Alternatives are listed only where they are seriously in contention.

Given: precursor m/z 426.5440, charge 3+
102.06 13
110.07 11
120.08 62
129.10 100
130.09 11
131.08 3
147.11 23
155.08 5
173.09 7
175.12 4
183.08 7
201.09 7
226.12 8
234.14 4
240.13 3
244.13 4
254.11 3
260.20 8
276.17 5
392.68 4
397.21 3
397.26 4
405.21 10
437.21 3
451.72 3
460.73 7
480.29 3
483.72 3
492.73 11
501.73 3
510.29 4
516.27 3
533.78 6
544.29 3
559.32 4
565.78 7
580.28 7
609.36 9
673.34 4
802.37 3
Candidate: FKEAEEM[+15.9949]HIK
Confidence: near certain, 99%
Formula: C56H88N14O18S | Calculated mass: 1276.6122 Da | Matched intensity: 80% | Cleavages seen: 9 of 9 | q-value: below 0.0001 | Organism: Homo sapiens | Neutral mass: 1276.610 Da | Order not fixed by the main ion series: none
Annotation: y1-H2O at 129.10 | immonium F at 120.08 | y1 at 147.11 | immonium E at 102.06 | y8-H2O++ at 492.73 | y1-NH3 at 130.09 | immonium H at 110.07 | b3 at 405.21 | y2 at 260.20 | y9++ at 565.78 | int(EA) at 201.09 | int(EA-H2O) at 183.08 | int(EA-CO) at 173.09 | y9-CH4SO++ at 533.78 | b2 at 276.17 | y3 at 397.26 | y5 at 673.34 | y6-H2O++ at 392.68 | y4 at 544.29 | y8++ at 501.73 | y4-CH4SO at 480.29 | y7++ at 437.21 | y6 at 802.37

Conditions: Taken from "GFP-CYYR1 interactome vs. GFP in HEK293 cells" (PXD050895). The sample was sourced from Homo sapiens. Conditions of this sample: strain: HEK293; material: cell lysate; extract: GFP-Trap affinity pull-down. Protease used: trypsin. Fragmentation by HCD; spectra measured on Q Exactive HF-X.